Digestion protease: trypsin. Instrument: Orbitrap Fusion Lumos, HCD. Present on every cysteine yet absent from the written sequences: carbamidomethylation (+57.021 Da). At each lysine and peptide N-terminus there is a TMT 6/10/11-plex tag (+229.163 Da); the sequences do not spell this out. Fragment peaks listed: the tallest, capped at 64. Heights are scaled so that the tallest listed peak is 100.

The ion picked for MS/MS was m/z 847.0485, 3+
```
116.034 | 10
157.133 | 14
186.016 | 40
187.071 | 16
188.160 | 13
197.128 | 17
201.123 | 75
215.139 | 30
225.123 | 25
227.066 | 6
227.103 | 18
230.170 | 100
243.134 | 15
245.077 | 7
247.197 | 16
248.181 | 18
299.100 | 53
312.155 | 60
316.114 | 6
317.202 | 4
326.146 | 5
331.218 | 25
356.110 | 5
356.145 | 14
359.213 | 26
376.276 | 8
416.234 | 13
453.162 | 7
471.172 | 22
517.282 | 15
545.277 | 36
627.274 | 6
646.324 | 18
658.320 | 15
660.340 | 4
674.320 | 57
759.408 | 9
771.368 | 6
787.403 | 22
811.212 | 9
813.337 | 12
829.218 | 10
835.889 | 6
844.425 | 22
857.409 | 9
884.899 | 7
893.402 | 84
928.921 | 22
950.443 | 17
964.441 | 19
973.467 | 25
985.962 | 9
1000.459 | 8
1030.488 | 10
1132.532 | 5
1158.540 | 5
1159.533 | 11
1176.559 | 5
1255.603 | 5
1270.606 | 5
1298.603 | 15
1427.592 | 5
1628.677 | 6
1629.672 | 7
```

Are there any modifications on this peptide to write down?
Yes, specifically phosphorylation on S21.

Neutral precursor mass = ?
2538.124 Da. Working: subtract the proton mass 1.00728 from the m/z, then multiply by 3.

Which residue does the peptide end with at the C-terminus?
That is serine (S).

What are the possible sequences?
EGEELGEGERPEEDAAALELS[Phospho], probability 0.99

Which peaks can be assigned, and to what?
y1 186.02; internal GE 187.07; y2-H3PO4 201.12; internal EL-CO 215.14; internal EL-H2O 225.12; internal ED-H2O 227.07; internal PE 227.10; whole tag 230.17; internal EL 243.13; internal ED 245.08; y2 299.10; internal GEE 316.11; a1 331.22; internal PEE 356.15; b1 359.21; b2 416.23; internal PEED 471.17; a3 517.28; b3 545.28; a4 646.32; b10++ 658.32; b4 674.32; a5 759.41; b12++ 771.37; b5 787.40; b13++ 835.89; b6 844.43; b14++ 893.40; b15++ 928.92; b16++ 964.44; b7 973.47; b8 1030.49; b9 1159.53; b10-NH3 1298.60

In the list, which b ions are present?
b1, b2, b3, b4, b5, b6, b7, b8, b9, b10, b12, b13, b14, b15 and b16.